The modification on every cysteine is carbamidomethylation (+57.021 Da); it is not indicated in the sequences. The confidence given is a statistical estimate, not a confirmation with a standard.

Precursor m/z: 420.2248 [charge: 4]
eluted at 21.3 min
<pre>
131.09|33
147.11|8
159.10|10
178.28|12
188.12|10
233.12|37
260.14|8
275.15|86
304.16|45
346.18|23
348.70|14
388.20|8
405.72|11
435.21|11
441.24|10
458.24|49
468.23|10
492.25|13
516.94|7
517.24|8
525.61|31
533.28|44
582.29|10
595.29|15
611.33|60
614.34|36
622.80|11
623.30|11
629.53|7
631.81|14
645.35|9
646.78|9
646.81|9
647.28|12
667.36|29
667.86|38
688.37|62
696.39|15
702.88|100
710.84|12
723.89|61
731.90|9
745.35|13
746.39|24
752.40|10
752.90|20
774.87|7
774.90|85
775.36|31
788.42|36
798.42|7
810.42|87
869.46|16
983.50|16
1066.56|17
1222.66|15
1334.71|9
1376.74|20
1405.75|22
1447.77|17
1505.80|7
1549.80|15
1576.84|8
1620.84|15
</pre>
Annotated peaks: 147.11 is y1; 131.09 is z1; 188.12 is z2; 275.15 is z3; 346.18 is z4; 696.39 is z7; 348.70 is z7++; 405.72 is z8++; 441.24 is z9++; 533.28 is z11++; 611.33 is z12++; 688.37 is z14++; 723.89 is z15++; 752.40 is z16++; 525.61 is z17+++; 233.12 is c3; 304.16 is c4; 458.24 is c6; 614.34 is c7; 798.42 is c9; 869.46 is c10; 983.50 is c11; 492.25 is c11++; 667.36 is c14++; 702.88 is c15++; 746.39 is c16++; 774.90 is c17++; 516.94 is c17+++; 1066.56 is z11+H; 1222.66 is z12+H; 1376.74 is z14+H; 1447.77 is z15+H; 667.86 is c14++ isotope
Ranked matches:
1) SAGAGPRSPANRPPASGK (99%)
Modified residues: none
Monoisotopic mass: 1676.8707 Da
Error: -0.3 ppm
Share of listed intensity explained: 69%
Bonds covered: 13 of 17
From protein: Proline rich 36 (Prr36, E9PV26)
Protein positions: 114-131
Organism: Mus musculus
Precursor neutral mass: 1676.870 Da
Order not shown by the fragments: G5-P6, S8-P9, R12-P14

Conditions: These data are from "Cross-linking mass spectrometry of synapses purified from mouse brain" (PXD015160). Sample from Mus musculus. Sample conditions: material: hippocampal synaptosomes; treatment: DSSO cross-linking. Proteolysis was carried out with trypsin. Peptides were fragmented with ETD and the spectra were recorded on LTQ Orbitrap.